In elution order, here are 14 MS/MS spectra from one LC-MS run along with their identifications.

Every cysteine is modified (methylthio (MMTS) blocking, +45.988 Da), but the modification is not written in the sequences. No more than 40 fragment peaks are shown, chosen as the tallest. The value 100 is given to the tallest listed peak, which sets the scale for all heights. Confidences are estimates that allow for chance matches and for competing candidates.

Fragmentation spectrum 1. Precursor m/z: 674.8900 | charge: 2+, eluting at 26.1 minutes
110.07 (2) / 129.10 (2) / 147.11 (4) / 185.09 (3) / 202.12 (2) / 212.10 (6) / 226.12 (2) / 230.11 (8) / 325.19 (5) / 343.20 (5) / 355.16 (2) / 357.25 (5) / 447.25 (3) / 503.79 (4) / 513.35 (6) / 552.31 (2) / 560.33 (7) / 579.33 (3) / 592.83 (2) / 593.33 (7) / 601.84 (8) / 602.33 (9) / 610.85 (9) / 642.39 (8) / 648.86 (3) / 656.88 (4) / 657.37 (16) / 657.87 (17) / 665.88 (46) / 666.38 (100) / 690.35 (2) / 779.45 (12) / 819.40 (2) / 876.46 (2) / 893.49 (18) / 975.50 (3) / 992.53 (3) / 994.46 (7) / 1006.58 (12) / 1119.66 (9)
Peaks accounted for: 110.07 -> imm(H), 129.10 -> y1-18, 147.11 -> y1, 202.12 -> a2, 212.10 -> b2-18, 230.11 -> b2, 325.19 -> b3-18, 343.20 -> b3, 357.25 -> y3, 447.25 -> y7^2+, 503.79 -> y8^2+, 513.35 -> y4, 552.31 -> b5-18, 560.33 -> y9^2+, 592.83 -> b10-18^2+, 593.33 -> b10-17^2+, 601.84 -> b10^2+, 642.39 -> y5, 665.88 -> precursor-18^2+, 666.38 -> precursor-17^2+, 690.35 -> b6-17, 779.45 -> y6, 819.40 -> b7-17, 876.46 -> y7-17, 893.49 -> y7, 975.50 -> b8-17, 992.53 -> b8, 1006.58 -> y8, 1119.66 -> y9
Likeliest peptide: QTLLNHERPIK - confident
Mods: none
Theoretical neutral mass: 1347.7623 Da
Intensity explained: 79%
Precursor neutral mass: 1347.765 Da
Order not shown by the fragments: Q1-T2, P9-I10

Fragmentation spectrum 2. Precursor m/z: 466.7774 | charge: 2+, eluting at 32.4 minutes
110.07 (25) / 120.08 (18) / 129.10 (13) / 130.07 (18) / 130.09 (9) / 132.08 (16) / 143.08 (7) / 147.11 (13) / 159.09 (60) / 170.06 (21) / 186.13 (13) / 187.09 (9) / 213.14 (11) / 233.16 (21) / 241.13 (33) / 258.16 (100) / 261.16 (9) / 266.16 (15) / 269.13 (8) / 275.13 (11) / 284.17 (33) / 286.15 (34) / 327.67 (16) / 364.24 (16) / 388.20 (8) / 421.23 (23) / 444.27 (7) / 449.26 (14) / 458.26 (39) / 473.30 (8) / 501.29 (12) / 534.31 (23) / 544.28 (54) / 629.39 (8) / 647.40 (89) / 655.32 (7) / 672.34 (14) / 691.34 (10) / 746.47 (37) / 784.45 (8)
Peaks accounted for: 110.07 -> imm(H), 129.10 -> y1-18, 130.09 -> y1-17, 147.11 -> y1, 266.16 -> y2-18, 284.17 -> y2, 421.23 -> y3, 458.26 -> precursor-17^2+, 534.31 -> y4
Likeliest peptide: KNRLHHK - probable
Mods: none
Theoretical neutral mass: 931.5464 Da
Intensity explained: 22%
Precursor neutral mass: 931.540 Da
Order not shown by the fragments: K1-R3

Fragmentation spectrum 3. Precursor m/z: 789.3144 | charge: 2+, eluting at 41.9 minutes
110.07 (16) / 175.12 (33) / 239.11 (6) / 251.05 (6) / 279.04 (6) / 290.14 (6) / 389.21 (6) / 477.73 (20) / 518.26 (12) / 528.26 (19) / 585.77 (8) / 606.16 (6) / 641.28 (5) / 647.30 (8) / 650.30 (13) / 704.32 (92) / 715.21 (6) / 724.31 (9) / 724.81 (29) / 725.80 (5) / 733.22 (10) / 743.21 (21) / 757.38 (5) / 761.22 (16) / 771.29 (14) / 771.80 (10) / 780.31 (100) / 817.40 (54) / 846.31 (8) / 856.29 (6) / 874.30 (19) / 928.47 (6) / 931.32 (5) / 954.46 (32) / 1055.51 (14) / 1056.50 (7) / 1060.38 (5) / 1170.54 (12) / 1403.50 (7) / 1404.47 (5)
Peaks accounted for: 110.07 -> imm(H), 175.12 -> y1, 239.11 -> internal TH, 251.05 -> a2, 279.04 -> b2, 290.14 -> y2, 389.21 -> y3, 477.73 -> y8^2+, 518.26 -> y4, 528.26 -> y9^2+, 585.77 -> y10^2+, 606.16 -> b5-18, 641.28 -> y11-18^2+, 647.30 -> y5, 650.30 -> y11^2+, 704.32 -> y6, 724.81 -> y12^2+, 733.22 -> a6, 743.21 -> b6-18, 761.22 -> b6, 780.31 -> precursor-18^2+, 817.40 -> y7, 846.31 -> a7, 856.29 -> b7-18, 874.30 -> b7, 931.32 -> b8, 954.46 -> y8, 1055.51 -> y9, 1060.38 -> b9, 1170.54 -> y10, 1403.50 -> b12
Likeliest peptide: ECEDTHLGEEVDR - confident
Mods: only the fixed ones
Theoretical neutral mass: 1576.6134 Da
Intensity explained: 90%
Precursor neutral mass: 1576.614 Da
Order not shown by the fragments: none

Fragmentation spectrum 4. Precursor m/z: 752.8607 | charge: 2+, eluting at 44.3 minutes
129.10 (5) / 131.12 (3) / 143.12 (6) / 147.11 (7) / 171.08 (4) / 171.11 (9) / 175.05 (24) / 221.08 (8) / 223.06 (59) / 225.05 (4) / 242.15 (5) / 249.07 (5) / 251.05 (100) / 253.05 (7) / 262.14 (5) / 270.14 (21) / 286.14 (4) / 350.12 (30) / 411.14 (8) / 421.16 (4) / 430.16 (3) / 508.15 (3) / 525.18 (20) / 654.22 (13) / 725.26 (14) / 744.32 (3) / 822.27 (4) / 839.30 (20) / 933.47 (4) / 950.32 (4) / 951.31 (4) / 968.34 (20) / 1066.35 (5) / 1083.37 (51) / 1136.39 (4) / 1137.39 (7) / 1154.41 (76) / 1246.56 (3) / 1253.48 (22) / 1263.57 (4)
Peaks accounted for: 129.10 -> y1-18, 147.11 -> y1, 242.15 -> b2, 933.47 -> y8, 1246.56 -> y11-17, 1263.57 -> y11
Likeliest peptide: LQQDSPFSFHGNK - probable
Mods: none
Theoretical neutral mass: 1503.7106 Da
Intensity explained: 5%
Precursor neutral mass: 1503.707 Da
Order not shown by the fragments: L1-Q2, Q3-S5, P6-N12
Probably co-isolated: TCVADENAENCDK [z=2] - 251.05 -> b2, 262.14 -> y2, 350.12 -> b3, 411.14 -> y3, 421.16 -> b4, 525.18 -> y4, 654.22 -> y5, 725.26 -> y6, 839.30 -> y7, 968.34 -> y8, 1083.37 -> y9, 1154.41 -> y10, 1253.48 -> y11

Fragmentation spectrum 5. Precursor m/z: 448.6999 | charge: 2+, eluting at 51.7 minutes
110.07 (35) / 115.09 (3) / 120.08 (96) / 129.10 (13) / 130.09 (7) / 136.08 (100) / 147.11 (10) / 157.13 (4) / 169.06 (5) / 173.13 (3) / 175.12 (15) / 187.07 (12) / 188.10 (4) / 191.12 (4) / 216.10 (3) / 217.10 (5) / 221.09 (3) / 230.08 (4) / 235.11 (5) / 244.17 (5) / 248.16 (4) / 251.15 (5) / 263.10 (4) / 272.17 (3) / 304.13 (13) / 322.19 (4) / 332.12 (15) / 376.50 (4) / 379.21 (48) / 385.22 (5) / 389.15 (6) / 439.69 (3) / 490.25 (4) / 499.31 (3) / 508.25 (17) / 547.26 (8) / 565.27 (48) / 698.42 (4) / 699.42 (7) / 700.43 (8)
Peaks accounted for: 120.08 -> imm(F), 136.08 -> imm(Y), 169.06 -> b2, 175.12 -> y1, 187.07 -> internal GE, 221.09 -> internal GY, 304.13 -> a3, 322.19 -> y2, 332.12 -> b3, 379.21 -> y3, 389.15 -> b4, 439.69 -> precursor-18^2+, 508.25 -> y4, 547.26 -> y5-18, 565.27 -> y5
Likeliest peptide: (-17.03)-QGYGEGFR - confident
Mods: cyclisation to pyroglutamate on the N-terminus
Theoretical neutral mass: 895.3824 Da
Intensity explained: 71%
Precursor neutral mass: 895.385 Da
Order not shown by the fragments: Q1-G2

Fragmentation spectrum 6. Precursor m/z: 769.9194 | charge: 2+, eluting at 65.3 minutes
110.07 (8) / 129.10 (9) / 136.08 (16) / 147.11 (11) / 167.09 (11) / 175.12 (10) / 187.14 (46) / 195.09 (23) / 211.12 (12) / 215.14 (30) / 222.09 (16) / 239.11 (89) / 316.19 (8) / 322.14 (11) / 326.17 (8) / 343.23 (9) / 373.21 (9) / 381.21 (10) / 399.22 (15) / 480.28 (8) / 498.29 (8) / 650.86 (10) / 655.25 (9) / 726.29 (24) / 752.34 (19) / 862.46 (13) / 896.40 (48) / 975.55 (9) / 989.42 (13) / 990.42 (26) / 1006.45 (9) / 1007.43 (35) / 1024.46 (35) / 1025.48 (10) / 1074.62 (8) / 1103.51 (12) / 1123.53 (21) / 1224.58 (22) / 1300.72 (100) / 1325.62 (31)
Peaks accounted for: 110.07 -> imm(H), 129.10 -> y1-18, 147.11 -> y1, 211.12 -> a2, 239.11 -> b2, 326.17 -> internal PEV, 343.23 -> y3, 650.86 -> y12^2+, 862.46 -> y8, 975.55 -> y9, 1074.62 -> y10, 1300.72 -> y12
Likeliest peptide: THPEVISVFGEPVK - probable
Mods: none
Theoretical neutral mass: 1537.8140 Da
Intensity explained: 35%
Precursor neutral mass: 1537.824 Da
Order not shown by the fragments: T1-H2, P3-E4, S7-E11, P12-V13

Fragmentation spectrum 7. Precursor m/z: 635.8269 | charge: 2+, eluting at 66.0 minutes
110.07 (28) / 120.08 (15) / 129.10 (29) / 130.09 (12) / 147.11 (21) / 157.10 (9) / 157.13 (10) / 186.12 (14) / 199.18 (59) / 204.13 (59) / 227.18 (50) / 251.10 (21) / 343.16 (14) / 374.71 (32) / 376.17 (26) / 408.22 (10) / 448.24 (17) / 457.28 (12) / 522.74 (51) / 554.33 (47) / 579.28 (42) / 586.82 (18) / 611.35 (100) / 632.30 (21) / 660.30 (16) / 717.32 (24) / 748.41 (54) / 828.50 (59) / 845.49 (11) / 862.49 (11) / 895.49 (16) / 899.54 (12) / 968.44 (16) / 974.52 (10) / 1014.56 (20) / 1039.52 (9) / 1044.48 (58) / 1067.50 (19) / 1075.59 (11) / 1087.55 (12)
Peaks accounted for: 110.07 -> imm(H), 120.08 -> imm(F), 129.10 -> y1-18, 130.09 -> y1-17, 147.11 -> y1, 157.10 -> internal GV, 186.12 -> y2-18, 199.18 -> a2, 204.13 -> y2, 227.18 -> b2, 374.71 -> y8^2+, 376.17 -> b3, 408.22 -> internal PPGVG, 448.24 -> y9^2+, 457.28 -> y5, 522.74 -> y10^2+, 554.33 -> y6, 579.28 -> y11^2+, 611.35 -> y7, 660.30 -> b5, 717.32 -> b6, 748.41 -> y8, 895.49 -> y9, 968.44 -> b9, 1039.52 -> a10, 1044.48 -> y10, 1067.50 -> b10
Likeliest peptide: ILCFHGPPGVGK - confident
Mods: only the fixed ones
Theoretical neutral mass: 1269.6362 Da
Intensity explained: 79%
Precursor neutral mass: 1269.639 Da
Order not shown by the fragments: P8-G9

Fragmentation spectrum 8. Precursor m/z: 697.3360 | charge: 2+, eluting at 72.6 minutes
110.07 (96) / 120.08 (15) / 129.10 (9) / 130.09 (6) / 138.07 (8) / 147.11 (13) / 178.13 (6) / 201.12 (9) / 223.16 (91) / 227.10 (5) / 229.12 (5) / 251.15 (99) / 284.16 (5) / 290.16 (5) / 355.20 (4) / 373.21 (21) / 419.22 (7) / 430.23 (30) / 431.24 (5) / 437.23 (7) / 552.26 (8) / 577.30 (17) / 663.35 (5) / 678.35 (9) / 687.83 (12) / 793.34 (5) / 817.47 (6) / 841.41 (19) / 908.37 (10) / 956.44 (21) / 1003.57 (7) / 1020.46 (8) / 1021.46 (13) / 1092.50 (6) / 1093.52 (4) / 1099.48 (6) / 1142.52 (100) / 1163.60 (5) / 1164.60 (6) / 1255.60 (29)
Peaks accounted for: 284.16 -> b3-18, 355.20 -> b4-18, 373.21 -> b4, 793.34 -> y6, 908.37 -> y7, 1021.46 -> y8, 1092.50 -> y9
Likeliest peptide: STLAIDWDSETR - probable
Mods: none
Theoretical neutral mass: 1392.6521 Da
Intensity explained: 9%
Precursor neutral mass: 1392.657 Da
Order not shown by the fragments: S1-L3, W7-R12
Probably co-isolated: HLWDYTFGPEK [z=2] - 147.11 -> y1, 251.15 -> b2, 430.23 -> y4, 437.23 -> b3, 552.26 -> b4, 577.30 -> y5, 678.35 -> y6, 841.41 -> y7, 956.44 -> y8, 1020.46 -> b8, 1142.52 -> y9, 1255.60 -> y10

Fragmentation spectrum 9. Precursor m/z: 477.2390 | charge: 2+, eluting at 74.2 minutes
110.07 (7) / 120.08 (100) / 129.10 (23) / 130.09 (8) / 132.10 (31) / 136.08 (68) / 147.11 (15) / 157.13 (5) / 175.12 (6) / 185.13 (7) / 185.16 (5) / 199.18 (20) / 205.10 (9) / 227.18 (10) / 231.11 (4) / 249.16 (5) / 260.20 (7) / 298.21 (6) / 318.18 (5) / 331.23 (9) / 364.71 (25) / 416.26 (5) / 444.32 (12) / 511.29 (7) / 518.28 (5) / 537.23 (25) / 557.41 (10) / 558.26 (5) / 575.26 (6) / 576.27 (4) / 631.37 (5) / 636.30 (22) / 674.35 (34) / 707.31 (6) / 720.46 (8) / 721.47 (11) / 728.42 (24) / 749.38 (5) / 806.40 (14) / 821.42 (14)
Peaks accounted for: 120.08 -> imm(F), 175.12 -> y1, 205.10 -> b2, 318.18 -> b3, 537.23 -> y4, 636.30 -> y5, 749.38 -> y6, 806.40 -> y7
Likeliest peptide: FGLVCVNR - confident
Mods: only the fixed ones
Theoretical neutral mass: 952.4623 Da
Intensity explained: 31%
Precursor neutral mass: 952.463 Da
Order not shown by the fragments: C5-N7
Probably co-isolated: KEDTTMYLLALK [z=3] - 147.11 -> y1, 260.20 -> y2, 331.23 -> y3, 444.32 -> y4, 557.41 -> y5, 720.46 -> y6

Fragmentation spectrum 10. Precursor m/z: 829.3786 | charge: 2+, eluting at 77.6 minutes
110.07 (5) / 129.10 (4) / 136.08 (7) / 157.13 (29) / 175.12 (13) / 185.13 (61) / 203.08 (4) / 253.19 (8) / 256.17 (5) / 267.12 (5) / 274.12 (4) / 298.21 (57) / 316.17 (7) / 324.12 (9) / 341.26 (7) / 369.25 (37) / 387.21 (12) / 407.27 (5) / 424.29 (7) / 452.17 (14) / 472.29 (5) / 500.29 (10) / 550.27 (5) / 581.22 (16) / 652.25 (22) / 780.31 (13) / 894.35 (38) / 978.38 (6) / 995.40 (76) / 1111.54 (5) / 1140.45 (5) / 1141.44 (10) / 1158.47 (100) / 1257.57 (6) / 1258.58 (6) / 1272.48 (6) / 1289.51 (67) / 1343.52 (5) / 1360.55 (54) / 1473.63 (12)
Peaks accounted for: 136.08 -> imm(Y), 157.13 -> a2, 175.12 -> y1, 185.13 -> b2, 203.08 -> internal AM, 298.21 -> b3, 316.17 -> internal LAM, 324.12 -> y2, 341.26 -> a4, 369.25 -> b4, 452.17 -> y3, 472.29 -> a5, 500.29 -> b5, 581.22 -> y4, 652.25 -> y5, 780.31 -> y6, 894.35 -> y7, 978.38 -> y8-17, 995.40 -> y8, 1140.45 -> y9-18, 1141.44 -> y9-17, 1158.47 -> y9, 1272.48 -> y10-17, 1289.51 -> y10, 1343.52 -> y11-17, 1360.55 -> y11, 1473.63 -> y12
Likeliest peptide: ALLAMYTNQAEQCR - confident
Mods: only the fixed ones
Theoretical neutral mass: 1656.7422 Da
Intensity explained: 90%
Precursor neutral mass: 1656.743 Da
Order not shown by the fragments: A1-L2

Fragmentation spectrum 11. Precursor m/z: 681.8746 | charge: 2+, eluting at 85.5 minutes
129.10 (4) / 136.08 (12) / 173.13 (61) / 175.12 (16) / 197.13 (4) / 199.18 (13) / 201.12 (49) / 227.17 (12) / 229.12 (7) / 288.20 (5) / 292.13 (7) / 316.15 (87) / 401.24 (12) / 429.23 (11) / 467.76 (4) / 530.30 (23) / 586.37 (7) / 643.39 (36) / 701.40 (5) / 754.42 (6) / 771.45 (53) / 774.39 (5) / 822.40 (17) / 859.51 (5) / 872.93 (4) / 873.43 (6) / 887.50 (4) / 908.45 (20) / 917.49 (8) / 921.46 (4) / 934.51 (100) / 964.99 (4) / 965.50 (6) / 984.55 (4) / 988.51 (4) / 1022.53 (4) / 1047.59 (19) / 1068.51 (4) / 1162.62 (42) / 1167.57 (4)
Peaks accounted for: 136.08 -> imm(Y), 173.13 -> a2, 175.12 -> y1, 201.12 -> b2, 229.12 -> internal LD, 288.20 -> y2, 292.13 -> internal YQ, 316.15 -> b3, 401.24 -> a4, 429.23 -> b4, 467.76 -> y7^2+, 530.30 -> y4, 643.39 -> y5, 754.42 -> y6-17, 771.45 -> y6, 917.49 -> y7-17, 934.51 -> y7, 1047.59 -> y8, 1162.62 -> y9
Likeliest peptide: SLDIYQLQNLR - confident
Mods: none
Theoretical neutral mass: 1361.7303 Da
Intensity explained: 80%
Precursor neutral mass: 1361.735 Da
Order not shown by the fragments: S1-L2, Q8-N9

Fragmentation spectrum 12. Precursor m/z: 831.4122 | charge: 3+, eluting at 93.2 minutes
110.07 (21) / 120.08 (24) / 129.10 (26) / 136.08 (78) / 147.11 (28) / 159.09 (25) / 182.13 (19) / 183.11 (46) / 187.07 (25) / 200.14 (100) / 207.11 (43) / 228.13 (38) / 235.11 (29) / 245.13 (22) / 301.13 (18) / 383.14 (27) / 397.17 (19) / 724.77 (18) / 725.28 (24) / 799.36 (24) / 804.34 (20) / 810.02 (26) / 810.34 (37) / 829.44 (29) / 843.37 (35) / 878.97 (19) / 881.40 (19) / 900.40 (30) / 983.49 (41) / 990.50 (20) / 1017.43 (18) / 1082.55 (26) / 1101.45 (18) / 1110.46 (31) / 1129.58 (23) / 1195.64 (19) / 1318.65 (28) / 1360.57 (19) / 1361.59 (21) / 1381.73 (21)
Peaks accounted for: 110.07 -> imm(H), 129.10 -> y1-18, 136.08 -> imm(Y), 147.11 -> y1, 159.09 -> imm(W), 207.11 -> a2, 235.11 -> b2, 829.44 -> y15^2+, 878.97 -> y16^2+, 983.49 -> y10, 1082.55 -> y11, 1195.64 -> y12, 1381.73 -> y13
Likeliest peptide: YAGSNNEVYLWLVGQHGEASLGK - probable
Mods: none
Theoretical neutral mass: 2491.2132 Da
Intensity explained: 35%
Precursor neutral mass: 2491.215 Da
Order not shown by the fragments: Y1-A2, G3-E7, Y9-L10, G14-G22

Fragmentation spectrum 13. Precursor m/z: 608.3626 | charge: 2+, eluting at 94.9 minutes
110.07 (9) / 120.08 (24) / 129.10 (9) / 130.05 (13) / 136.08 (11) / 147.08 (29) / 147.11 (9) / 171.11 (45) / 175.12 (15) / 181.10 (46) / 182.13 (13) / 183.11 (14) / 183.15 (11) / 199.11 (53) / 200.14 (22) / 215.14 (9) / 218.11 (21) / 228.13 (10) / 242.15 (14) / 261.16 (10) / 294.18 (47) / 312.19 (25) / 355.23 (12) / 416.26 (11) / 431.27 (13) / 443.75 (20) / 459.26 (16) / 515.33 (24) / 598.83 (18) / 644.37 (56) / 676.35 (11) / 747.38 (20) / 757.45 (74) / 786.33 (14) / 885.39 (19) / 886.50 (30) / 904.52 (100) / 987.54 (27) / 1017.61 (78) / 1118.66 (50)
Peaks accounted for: 120.08 -> imm(F), 171.11 -> a2, 175.12 -> y1, 181.10 -> b2-18, 199.11 -> b2, 215.14 -> internal TL, 242.15 -> internal IQ, 261.16 -> internal LF, 294.18 -> b3-18, 312.19 -> b3, 416.26 -> y3, 431.27 -> a4, 459.26 -> b4, 515.33 -> y4, 644.37 -> y5, 757.45 -> y6, 904.52 -> y7, 1017.61 -> y8, 1118.66 -> y9
Likeliest peptide: PTLFLEVIQR - probable
Mods: none
Theoretical neutral mass: 1214.7023 Da
Intensity explained: 68%
Precursor neutral mass: 1214.711 Da
Order not shown by the fragments: I8-Q9

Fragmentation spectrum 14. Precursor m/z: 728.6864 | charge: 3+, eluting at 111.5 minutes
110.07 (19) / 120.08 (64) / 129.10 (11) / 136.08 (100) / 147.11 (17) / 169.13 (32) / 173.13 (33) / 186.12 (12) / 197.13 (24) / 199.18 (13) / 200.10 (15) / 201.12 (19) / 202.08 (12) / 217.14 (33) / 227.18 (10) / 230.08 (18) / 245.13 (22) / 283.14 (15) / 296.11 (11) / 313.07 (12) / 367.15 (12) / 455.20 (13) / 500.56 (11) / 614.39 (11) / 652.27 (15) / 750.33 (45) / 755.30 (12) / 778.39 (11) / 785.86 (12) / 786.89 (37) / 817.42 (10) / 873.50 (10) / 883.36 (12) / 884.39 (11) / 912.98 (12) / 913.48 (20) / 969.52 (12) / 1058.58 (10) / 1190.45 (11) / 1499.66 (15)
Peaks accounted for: 110.07 -> imm(H), 120.08 -> imm(F), 129.10 -> y1-18, 136.08 -> imm(Y), 147.11 -> y1, 169.13 -> internal VP-28, 173.13 -> a2, 197.13 -> internal VP, 201.12 -> b2, 283.14 -> internal PAN, 313.07 -> internal YC, 778.39 -> y14-17^2+, 786.89 -> y14^2+, 817.42 -> y7, 913.48 -> y8-17
Likeliest peptide: SLYCVPANMTQLFLESGHK - probable
Mods: only the fixed ones
Theoretical neutral mass: 2183.0214 Da
Intensity explained: 53%
Precursor neutral mass: 2183.037 Da
Order not shown by the fragments: S1-L2, Y3-V5, P6-L12, F13-H18

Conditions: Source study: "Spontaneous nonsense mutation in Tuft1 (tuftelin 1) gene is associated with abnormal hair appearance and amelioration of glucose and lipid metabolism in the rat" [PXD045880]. Sample origin: Rattus norvegicus. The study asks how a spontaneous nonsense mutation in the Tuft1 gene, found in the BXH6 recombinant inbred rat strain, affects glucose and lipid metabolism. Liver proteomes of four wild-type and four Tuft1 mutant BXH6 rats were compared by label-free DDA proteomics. Recorded for this sample: strain: BXH6 recombinant inbred; material: liver; genotype: Tuft1 nonsense mutant. enzyme=trypsin. Measured on Orbitrap Exploris 480 (HCD).